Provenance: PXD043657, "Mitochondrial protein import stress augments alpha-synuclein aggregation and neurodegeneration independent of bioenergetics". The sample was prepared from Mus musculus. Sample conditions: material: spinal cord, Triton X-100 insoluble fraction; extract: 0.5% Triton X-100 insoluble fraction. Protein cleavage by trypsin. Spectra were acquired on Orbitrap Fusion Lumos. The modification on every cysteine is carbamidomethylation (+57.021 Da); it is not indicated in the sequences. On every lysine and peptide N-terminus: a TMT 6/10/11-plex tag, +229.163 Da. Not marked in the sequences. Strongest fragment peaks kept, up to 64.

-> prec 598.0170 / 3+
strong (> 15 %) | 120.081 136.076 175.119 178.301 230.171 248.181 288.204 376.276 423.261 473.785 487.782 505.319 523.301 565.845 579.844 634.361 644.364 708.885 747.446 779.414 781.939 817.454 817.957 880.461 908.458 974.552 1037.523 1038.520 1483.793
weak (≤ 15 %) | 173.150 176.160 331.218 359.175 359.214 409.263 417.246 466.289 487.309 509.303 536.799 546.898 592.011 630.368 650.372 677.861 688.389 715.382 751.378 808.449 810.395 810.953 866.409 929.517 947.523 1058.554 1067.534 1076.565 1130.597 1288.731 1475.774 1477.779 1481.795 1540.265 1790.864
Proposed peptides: {"EKEEALEEK": "99%"}
Modifications: only the fixed ones | Calculated monoisotopic mass: 1791.0234 Da | Intensity explained: 40% | Bond coverage: 8 of 8 | Neutral mass: 1791.029 Da | Residues whose order the peaks leave open: none
Ions assigned:
| m/z | ion |
|---|---|
| 230.171 | intact tag |
| 376.276 | y1 |
| 487.782 | b4^2 |
| 523.301 | b5^2 |
| 505.319 | y2 |
| 634.361 | y3 |
| 708.885 | b8^2 |
| 644.364 | b7^2 |
| 579.844 | b6^2 |
| 974.552 | b4 |
| 747.446 | y4 |
| 423.261 | b3^2 |
| 359.214 | b1 |
| 1076.565 | y7 |
| 1058.554 | y7-18 |
| 487.309 | y2-18 |
| 947.523 | y6 |
| 331.218 | a1 |
| 929.517 | y6-18 |
| 592.011 | precursor-18^3 |
Apparently also in the isolation window: GVTYEELR, 2+, precursor 598.33. Ions: y1 175.119, y2 288.204, y3 417.246, b4 650.372, b5 779.414, y6 810.395, b6 908.458